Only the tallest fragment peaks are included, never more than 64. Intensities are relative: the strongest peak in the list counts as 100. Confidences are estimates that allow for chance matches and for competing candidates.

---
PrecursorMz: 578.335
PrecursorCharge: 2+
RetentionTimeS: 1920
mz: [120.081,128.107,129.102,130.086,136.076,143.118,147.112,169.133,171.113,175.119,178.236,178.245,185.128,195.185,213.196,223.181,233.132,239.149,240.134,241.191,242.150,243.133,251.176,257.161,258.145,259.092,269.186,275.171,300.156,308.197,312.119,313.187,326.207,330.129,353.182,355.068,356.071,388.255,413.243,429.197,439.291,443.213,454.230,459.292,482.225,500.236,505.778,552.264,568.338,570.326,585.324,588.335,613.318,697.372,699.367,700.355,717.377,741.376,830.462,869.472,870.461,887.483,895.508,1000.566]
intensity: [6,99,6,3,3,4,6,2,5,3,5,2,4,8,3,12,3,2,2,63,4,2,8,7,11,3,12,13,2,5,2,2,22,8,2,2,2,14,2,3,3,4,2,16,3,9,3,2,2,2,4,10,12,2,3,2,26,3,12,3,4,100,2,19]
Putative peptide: [Acetyl]-LIGEELALQK (50%); alternatively [Acetyl]-LIGEELAQLK (15%)
Measured neutral mass: 1154.655 Da
Annotated peaks (first sequence): 887.483 [y8] | 128.107 [a1] | 241.191 [a2] | 326.207 [b3] | 1000.566 [y9] | 459.292 [y4] | 388.255 [y3] | 275.171 [y2] | 830.462 [y7] | 269.186 [b2] | 258.145 [y2-NH3] | 251.176 [b2-H2O] | 257.161 [y2-H2O] | 147.112 [y1] | 129.102 [y1-H2O] | 308.197 [b3-H2O] | 171.113 [internal IG] | 870.461 [y8-NH3] | 242.150 [internal LQ] | 443.213 [internal EELA] | 143.118 [internal IG-CO] | 185.128 [internal LA] | 259.092 [internal EE] | 869.472 [y8-H2O] | 130.086 [y1-NH3] | 429.197 [internal IGEE] | 697.372 [b6] | 300.156 [internal IGE] | 313.187 [internal ALQ] | 243.133 [internal EL]

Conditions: Taxon: Homo sapiens. Experimental condition: material: EGFR immunoprecipitate from colorectal cancer cells (in-gel digest); extract: EGFR immunoprecipitation, ~170 kDa gel band. Proteolytic enzyme: trypsin. The fragmentation method was HCD, and the measurements were made on Orbitrap Fusion.